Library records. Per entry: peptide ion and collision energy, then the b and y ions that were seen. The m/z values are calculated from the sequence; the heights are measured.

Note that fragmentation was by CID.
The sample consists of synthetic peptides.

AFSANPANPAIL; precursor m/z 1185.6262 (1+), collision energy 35
1114.589 / 2 y11+, 1054.532 / 999 b11+, 967.521 / 50 y10+, 941.448 / 137 b10+, 880.489 / 18 y9+,
870.410 / 31 b9+, 809.452 / 57 y8+, 773.358 / 487 b8+, 695.409 / 211 y7+, 659.315 / 42 b7+,
598.356 / 12 y6+, 588.278 / 19 b6+, 527.319 / 23 y5+, 491.225 / 19 b5+, 413.276 / 16 y4+

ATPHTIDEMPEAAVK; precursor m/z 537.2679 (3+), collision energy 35
1364.615 / 1 b13+, 1203.593 / 2 y11+, 1102.545 / 1 y10+, 1093.498 / 1 b10+, 996.445 / 145 b9+,
989.461 / 25 y9+, 874.434 / 22 y8+, 865.405 / 149 b8+, 769.880 / 8 y14++, 745.391 / 58 y7+,
736.362 / 26 b7+, 732.345 / 52 b14++, 719.356 / 923 y13++, 682.811 / 24 b13++, 670.829 / 4 y12++,
647.293 / 10 b12++, 621.336 / 20 b6+, 614.351 / 999 y6+, 611.774 / 9 b11++, 547.253 / 7 b10++,
517.298 / 47 y5+, 508.251 / 6 b5+, 498.726 / 399 b9++, 495.234 / 31 y9++, 437.721 / 20 y8++,
433.206 / 83 b8++, 407.204 / 6 b4+, 388.255 / 26 y4+, 373.199 / 64 y7++, 368.685 / 33 b7++,
317.218 / 9 y3+, 311.171 / 9 b6++, 307.679 / 470 y6++, 270.145 / 1 b3+, 259.153 / 2 y5++,
246.181 / 9 y2+, 204.106 / 1 b4++, 173.092 / 49 b2+, 159.113 / 2 y3++

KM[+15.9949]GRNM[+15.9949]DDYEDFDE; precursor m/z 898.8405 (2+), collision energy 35
1668.579 / 24 y13+, 1649.621 / 1 b13+, 1534.594 / 2 b12+, 1521.543 / 67 y12+, 1464.522 / 1 y11+,
1387.525 / 57 b11+, 1308.421 / 21 y10+, 1272.498 / 57 b10+, 1194.378 / 7 y9+, 1143.456 / 44 b9+,
1047.343 / 7 y8+, 980.392 / 254 b8+, 932.316 / 53 y7+, 865.365 / 199 b7+, 834.793 / 614 y13++,
825.314 / 999 b13++, 817.289 / 283 y6+, 767.800 / 242 b12++, 761.275 / 114 y12++, 750.339 / 44 b6+,
694.266 / 576 b11++, 654.225 / 43 y5+, 636.753 / 112 b10++, 603.303 / 19 b5+, 572.232 / 29 b9++,
525.183 / 34 y4+, 490.700 / 24 b8++, 489.260 / 25 b4+, 433.186 / 6 b7++, 410.156 / 47 y3+,
333.159 / 2 b3+, 276.138 / 10 b2+, 263.087 / 17 y2+

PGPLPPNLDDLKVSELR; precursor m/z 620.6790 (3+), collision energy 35
1495.812 / 1 y13+, 1398.759 / 1 y12+, 1301.706 / 1 y11+, 1257.684 / 2 b12+, 1187.663 / 1 y10+,
1129.589 / 13 b11+, 1074.579 / 3 y9+, 1016.505 / 51 b10+, 959.552 / 5 y8+, 901.478 / 14 b9+,
881.989 / 108 y16++, 853.478 / 63 y15++, 844.525 / 9 y7+, 843.459 / 2 b16++, 804.951 / 36 y14++,
786.917 / 51 b15++, 748.409 / 999 y13++, 731.441 / 11 y6+, 722.396 / 5 b14++, 699.883 / 47 y12++,
678.880 / 12 b13++, 673.367 / 3 b7+, 651.357 / 9 y11++, 629.346 / 1 b12++, 603.346 / 64 y5+,
594.335 / 7 y10++, 559.324 / 6 b6+, 537.793 / 11 y9++, 504.278 / 27 y4+, 480.280 / 22 y8++,
462.271 / 10 b5+, 422.766 / 90 y7++, 417.246 / 3 y3+, 366.224 / 18 y6++, 365.218 / 65 b4+,
302.177 / 1 y5++, 288.203 / 41 y2+, 252.134 / 23 b3+, 175.119 / 1 y1+

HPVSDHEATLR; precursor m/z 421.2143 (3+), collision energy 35
1027.517 / 2 y9+, 928.448 / 43 y8+, 841.416 / 7 y7+, 802.348 / 1 b7+, 726.389 / 27 y6+,
673.305 / 26 b6+, 589.330 / 247 y5+, 562.788 / 999 y10++, 544.262 / 1 b10++, 536.246 / 102 b5+,
514.262 / 99 y9++, 487.720 / 17 b9++, 464.728 / 81 y8++, 460.288 / 306 y4+, 437.196 / 40 b8++,
401.678 / 199 b7++, 389.251 / 82 y3+, 363.698 / 142 y6++, 337.156 / 147 b6++, 334.187 / 4 b3+,
295.169 / 3 y5++, 288.203 / 20 y2+, 268.627 / 13 b5++, 235.119 / 78 b2+, 211.113 / 1 b4++,
195.129 / 2 y3++, 175.119 / 29 y1+

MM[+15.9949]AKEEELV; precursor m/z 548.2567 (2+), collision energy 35
978.427 / 100 b8+, 964.466 / 24 y8+, 865.343 / 181 b7+, 817.430 / 115 y7+, 746.393 / 17 y6+,
736.300 / 30 b6+, 618.298 / 5 y5+, 607.258 / 12 b5+, 489.717 / 999 b8++, 489.255 / 14 y4+,
482.736 / 30 y8++, 478.215 / 23 b4+, 433.175 / 98 b7++, 409.219 / 2 y7++, 368.654 / 15 b6++,
360.213 / 10 y3+, 350.120 / 23 b3+, 304.133 / 2 b5++, 279.083 / 45 b2+, 231.170 / 60 y2+

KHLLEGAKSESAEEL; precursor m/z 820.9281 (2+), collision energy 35
1512.754 / 6 y14+, 1380.712 / 81 b13+, 1375.695 / 14 y13+, 1262.611 / 10 y12+, 1251.669 / 4 b12+,
1180.632 / 3 b11+, 1149.527 / 3 y11+, 1093.600 / 7 b10+, 1020.484 / 5 y10+, 964.557 / 14 b9+,
963.463 / 2 y9+, 877.525 / 1 b8+, 764.331 / 61 y7+, 755.381 / 999 b14++, 749.430 / 15 b7+,
690.859 / 254 b13++, 688.351 / 29 y13++, 678.393 / 3 b6+, 677.299 / 41 y6+, 626.338 / 21 b12++,
621.372 / 10 b5+, 575.267 / 11 y11++, 548.256 / 34 y5+, 547.304 / 60 b10++, 510.746 / 2 y10++,
492.329 / 126 b4+, 482.235 / 1 y9++, 461.224 / 2 y4+, 439.266 / 8 b8++, 390.187 / 1 y3+,
379.245 / 6 b3+, 375.219 / 1 b7++, 266.161 / 8 b2+, 261.145 / 9 y2+

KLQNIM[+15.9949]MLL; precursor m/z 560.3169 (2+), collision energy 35
991.531 / 5 y8+, 988.532 / 139 b8+, 878.447 / 18 y7+, 875.448 / 347 b7+, 750.389 / 47 y6+,
744.407 / 175 b6+, 636.346 / 19 y5+, 597.372 / 212 b5+, 523.262 / 191 y4+, 494.770 / 999 b8++,
484.288 / 21 b4+, 438.228 / 259 b7++, 376.226 / 60 y3+, 372.707 / 89 b6++, 370.245 / 58 b3+,
299.190 / 1 b5++, 245.186 / 107 y2+, 242.186 / 26 b2+

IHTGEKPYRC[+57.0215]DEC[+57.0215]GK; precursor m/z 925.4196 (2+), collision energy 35
1736.748 / 12 y14+, 1599.689 / 185 y13+, 1498.641 / 74 y12+, 1486.674 / 129 b12+, 1357.632 / 327 b11+,
1312.577 / 155 y10+, 1242.605 / 26 b10+, 1184.482 / 999 y9+, 1087.430 / 11 y8+, 1082.574 / 35 b9+,
868.878 / 253 y14++, 852.367 / 201 b14++, 823.856 / 118 b13++, 800.348 / 485 y13++, 768.265 / 27 y6+,
749.824 / 39 y12++, 743.841 / 36 b12++, 679.320 / 116 b11++, 666.357 / 178 b6+, 608.234 / 32 y5+,
592.745 / 10 y9++, 538.262 / 139 b5+, 493.208 / 194 y4+, 364.165 / 64 y3+, 352.198 / 13 b3+

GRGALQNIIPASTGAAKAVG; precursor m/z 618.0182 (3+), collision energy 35
1478.807 / 1 b16+, 1269.716 / 1 y14+, 1178.664 / 1 b12+, 1091.632 / 1 b11+, 1042.589 / 10 y12+,
929.505 / 168 y11+, 923.542 / 93 b9+, 889.008 / 8 b19++, 839.473 / 999 b18++, 832.452 / 11 y10+,
819.962 / 4 y18++, 810.458 / 40 b8+, 803.955 / 106 b17++, 791.452 / 2 y17++, 761.415 / 16 y9+,
739.907 / 48 b16++, 704.389 / 30 b15++, 699.391 / 4 y15++, 697.374 / 12 b7+, 674.383 / 9 y8+,
668.870 / 23 b14++, 640.359 / 63 b13++, 635.362 / 2 y14++, 589.836 / 36 b12++, 583.331 / 21 b6+,
578.340 / 6 y13++, 573.336 / 52 y7+, 546.320 / 26 b11++, 521.798 / 17 y12++, 516.314 / 17 y6+,
510.801 / 8 b10++, 465.256 / 169 y11++, 462.275 / 323 b9++, 455.272 / 7 b5+, 445.277 / 20 y5+,
416.730 / 3 y10++, 405.733 / 85 b8++, 381.211 / 1 y9++, 374.240 / 12 y4+, 349.191 / 5 b7++,
342.188 / 2 b4+, 292.169 / 1 b6++, 287.171 / 1 y7++, 271.151 / 1 b3+, 246.145 / 4 y3+,
228.140 / 2 b5++, 223.142 / 1 y5++, 214.130 / 1 b2+, 175.108 / 3 y2+

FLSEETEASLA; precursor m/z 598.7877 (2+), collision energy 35
1107.520 / 43 b10+, 1049.500 / 28 y10+, 994.436 / 999 b9+, 936.416 / 66 y9+, 907.404 / 445 b8+,
849.384 / 110 y8+, 836.367 / 181 b7+, 720.341 / 189 y7+, 707.325 / 271 b6+, 606.277 / 174 b5+,
591.298 / 427 y6+, 490.251 / 402 y5+, 477.234 / 593 b4+, 361.208 / 148 y4+, 348.192 / 59 b3+,
290.171 / 118 y3+, 261.160 / 175 b2+, 203.139 / 284 y2+